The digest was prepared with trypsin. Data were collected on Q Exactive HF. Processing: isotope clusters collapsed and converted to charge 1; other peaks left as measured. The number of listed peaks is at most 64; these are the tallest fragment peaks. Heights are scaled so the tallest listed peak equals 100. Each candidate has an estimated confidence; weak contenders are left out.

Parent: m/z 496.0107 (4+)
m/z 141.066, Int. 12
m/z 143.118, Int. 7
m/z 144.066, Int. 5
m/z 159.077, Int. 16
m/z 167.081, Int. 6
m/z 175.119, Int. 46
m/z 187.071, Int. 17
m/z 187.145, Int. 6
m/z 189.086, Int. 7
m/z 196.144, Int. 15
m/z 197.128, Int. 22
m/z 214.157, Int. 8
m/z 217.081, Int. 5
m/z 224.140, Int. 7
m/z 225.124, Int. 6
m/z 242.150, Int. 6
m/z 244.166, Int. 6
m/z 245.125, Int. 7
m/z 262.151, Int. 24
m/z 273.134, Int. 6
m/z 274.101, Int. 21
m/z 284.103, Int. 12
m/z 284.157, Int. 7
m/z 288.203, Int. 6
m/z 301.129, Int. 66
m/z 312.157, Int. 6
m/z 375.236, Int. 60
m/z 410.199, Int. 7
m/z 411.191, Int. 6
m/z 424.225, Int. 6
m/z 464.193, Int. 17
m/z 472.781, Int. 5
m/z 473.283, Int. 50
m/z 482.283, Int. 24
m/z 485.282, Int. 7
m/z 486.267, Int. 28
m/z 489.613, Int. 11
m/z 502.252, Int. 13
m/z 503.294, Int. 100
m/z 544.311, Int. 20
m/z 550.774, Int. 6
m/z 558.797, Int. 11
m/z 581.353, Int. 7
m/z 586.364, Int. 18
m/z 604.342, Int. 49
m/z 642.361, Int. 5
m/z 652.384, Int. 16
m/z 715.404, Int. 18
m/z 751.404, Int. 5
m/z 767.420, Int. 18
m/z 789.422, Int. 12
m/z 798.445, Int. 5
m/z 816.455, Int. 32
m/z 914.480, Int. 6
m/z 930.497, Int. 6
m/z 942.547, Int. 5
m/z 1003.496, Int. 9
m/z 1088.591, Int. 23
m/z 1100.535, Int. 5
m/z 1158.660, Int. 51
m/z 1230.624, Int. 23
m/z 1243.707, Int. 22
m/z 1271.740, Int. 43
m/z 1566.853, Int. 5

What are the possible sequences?
1. YHYKPSVAGLNFTQLSR: near certain, 99%

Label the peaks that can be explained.
175.12 is y(1), 262.15 is y(2), 375.24 is y(3), 503.29 is y(4), 604.34 is y(5), 751.40 is y(6), 301.13 is b(2), 464.19 is b(3), 1003.50 is b(9), 502.25 is b(9)^2+, 558.80 is b(10)^2+, 1230.62 is b(11), 245.13 is y(2)-NH3, 485.28 is y(4)-H2O, 486.27 is y(4)-NH3, 424.23 is y(7)-H2O^2+, 1088.59 is y(10)-H2O, 273.13 is a(2), 214.16 is internal QL-CO, 242.15 is internal QL

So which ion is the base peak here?
The signal at m/z 503.294 is annotated y(4): the last 4 residues (QLSR), charge 1+.

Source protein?
Cytochrome b-c1 complex subunit 10 (BJF96_g8413, A0A2J8BU46), residues 22 to 38.